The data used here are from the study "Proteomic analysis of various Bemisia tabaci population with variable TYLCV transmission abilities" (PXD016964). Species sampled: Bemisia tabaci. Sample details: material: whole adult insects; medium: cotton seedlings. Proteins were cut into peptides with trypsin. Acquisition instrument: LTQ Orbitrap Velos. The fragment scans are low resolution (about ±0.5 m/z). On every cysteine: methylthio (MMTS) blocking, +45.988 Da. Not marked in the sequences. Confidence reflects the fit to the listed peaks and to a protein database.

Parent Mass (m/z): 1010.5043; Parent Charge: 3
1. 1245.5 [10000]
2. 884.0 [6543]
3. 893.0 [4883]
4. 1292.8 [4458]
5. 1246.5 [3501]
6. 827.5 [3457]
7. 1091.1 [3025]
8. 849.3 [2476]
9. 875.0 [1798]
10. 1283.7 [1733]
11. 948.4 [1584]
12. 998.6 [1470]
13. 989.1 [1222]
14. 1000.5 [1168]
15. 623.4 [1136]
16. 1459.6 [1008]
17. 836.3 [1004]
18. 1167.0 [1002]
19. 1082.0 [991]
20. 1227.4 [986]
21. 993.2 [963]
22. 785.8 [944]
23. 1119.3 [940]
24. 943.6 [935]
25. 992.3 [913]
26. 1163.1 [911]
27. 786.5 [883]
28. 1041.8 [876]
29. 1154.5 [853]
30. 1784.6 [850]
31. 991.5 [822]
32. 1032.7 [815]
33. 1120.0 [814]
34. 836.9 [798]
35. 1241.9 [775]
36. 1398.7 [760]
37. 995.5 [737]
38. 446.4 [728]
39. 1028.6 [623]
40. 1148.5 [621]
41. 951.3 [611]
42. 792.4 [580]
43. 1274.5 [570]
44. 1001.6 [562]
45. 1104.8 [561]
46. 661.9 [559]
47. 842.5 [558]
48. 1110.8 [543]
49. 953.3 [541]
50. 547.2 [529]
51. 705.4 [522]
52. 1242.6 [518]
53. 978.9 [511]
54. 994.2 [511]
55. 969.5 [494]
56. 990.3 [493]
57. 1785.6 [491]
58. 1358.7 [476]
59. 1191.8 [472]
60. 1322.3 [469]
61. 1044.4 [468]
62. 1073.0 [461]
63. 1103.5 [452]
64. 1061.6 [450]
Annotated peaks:
y4	446.4
y5	547.2
y7	705.4
y8	792.4
y9	849.3
y10	948.4
y11	1061.6
y12	1148.5
y13	1245.5
y13++	623.4
y14	1358.7
y15	1459.6
b8	842.5
b9	943.6
b10	1000.5
b14++	661.9
b16++	785.8
b17++	836.3
b18	1784.6
b18++	893.0
b21++	1041.8
b22++	1091.1
b23++	1119.3
b24++	1163.1
b25++	1191.8
b27++	1292.8
b29++	1398.7
b17-H2O++	827.5
b18-H2O++	884.0
b21-H2O++	1032.7
b22-H2O++	1082.0
b27-H2O++	1283.7
b10 isotope	1001.6
y13 isotope	1246.5
b18 isotope	1785.6
Likeliest peptide: RGPIAAEFTGPGPACVTLPSLVGSGTTPDSK
Probability: 99%
Modified residues: only the fixed ones; Bonds covered: 17 of 30; Protein: Outer dense fiber protein 3 (BEMITA_LOCUS11896, A0A9P0ALU8); Location: 15-45; Organism: Bemisia tabaci; Precursor neutral mass: 3028.491 Da; Stretches of unproven order: R1-F8, P11-A14, C15-V16, P28-D29, S30-K31